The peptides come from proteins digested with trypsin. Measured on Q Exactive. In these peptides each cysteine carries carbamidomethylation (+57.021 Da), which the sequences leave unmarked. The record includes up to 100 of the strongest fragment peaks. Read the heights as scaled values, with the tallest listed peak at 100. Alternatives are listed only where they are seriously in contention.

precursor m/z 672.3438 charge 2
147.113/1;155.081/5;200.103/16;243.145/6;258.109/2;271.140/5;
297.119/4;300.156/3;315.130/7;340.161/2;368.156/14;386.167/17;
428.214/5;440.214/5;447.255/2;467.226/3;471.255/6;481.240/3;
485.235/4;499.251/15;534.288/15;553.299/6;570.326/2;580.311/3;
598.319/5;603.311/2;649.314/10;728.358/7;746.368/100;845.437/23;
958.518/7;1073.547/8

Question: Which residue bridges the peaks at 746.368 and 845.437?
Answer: It works out to 99.069, which fits valine (V) (residue mass 99.068).

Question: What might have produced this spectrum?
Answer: AGAAN(+0.98)IVPN(+0.98)STGAAK
P(correct): 99%
Not ruled out: none in contention

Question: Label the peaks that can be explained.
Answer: y1 147.113; b3 200.103; a4 243.145; internal AAN(+0.98) 258.109; b4 271.140; internal AN(+0.98)I 300.156; internal GAAN(+0.98) 315.130; b5-H2O 368.156; b5 386.167; y5 447.255; y10-NH3²⁺ 471.255; b6-H2O 481.240; b6 499.251; y6 534.288; a7 570.326; b7-H2O 580.311; b7 598.319; y7 649.314; y8-H2O 728.358; y8 746.368; y9 845.437; y10 958.518; y11 1073.547

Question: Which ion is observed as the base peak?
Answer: Assignment for m/z 746.368: y8, i.e. the last 8 residues (PNSTGAAK), charge 1+.

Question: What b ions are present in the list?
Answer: b3, b4, b5, b6 and b7.